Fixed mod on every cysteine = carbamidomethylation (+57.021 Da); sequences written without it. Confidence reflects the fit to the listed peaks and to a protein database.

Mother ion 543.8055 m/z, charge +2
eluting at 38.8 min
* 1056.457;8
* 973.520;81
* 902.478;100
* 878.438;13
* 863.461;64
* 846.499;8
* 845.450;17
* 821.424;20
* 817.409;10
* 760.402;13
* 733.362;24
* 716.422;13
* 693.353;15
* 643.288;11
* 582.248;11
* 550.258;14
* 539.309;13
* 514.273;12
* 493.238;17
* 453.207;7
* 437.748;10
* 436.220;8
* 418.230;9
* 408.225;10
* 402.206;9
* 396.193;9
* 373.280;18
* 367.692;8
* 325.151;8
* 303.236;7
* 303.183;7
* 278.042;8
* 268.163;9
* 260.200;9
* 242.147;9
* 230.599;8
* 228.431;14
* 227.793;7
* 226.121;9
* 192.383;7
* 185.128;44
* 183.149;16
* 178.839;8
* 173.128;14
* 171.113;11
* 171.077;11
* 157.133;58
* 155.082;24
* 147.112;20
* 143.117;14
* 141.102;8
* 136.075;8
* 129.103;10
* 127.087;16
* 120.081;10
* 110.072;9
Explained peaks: 129.10 [y1-H2O], 147.11 [y1], 157.13 [a2], 185.13 [b2], 242.15 [b3], 260.20 [y2], 373.28 [y3], 716.42 [y6], 845.45 [y7], 902.48 [y8], 973.52 [y9]
Matches:
1. IAGEDEVLLK (99%)
Mass error: -0.4 ppm
Matched intensity: 40%
Source protein: ATP-binding cassette sub-family C member 3 (Abcc3, O88563)
Residues: 279-288
Taxon: Rattus norvegicus
Measured neutral mass: 1085.596 Da
Order not shown by the fragments: D5-V7

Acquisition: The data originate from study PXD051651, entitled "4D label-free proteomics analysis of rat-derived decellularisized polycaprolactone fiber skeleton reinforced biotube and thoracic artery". The sample was obtained from Rattus norvegicus. Sample details: material: decellularized polycaprolactone fiber reinforced biotube. Proteolysis was carried out with trypsin. Instrument used: Orbitrap Fusion. Fragmentation used: HCD.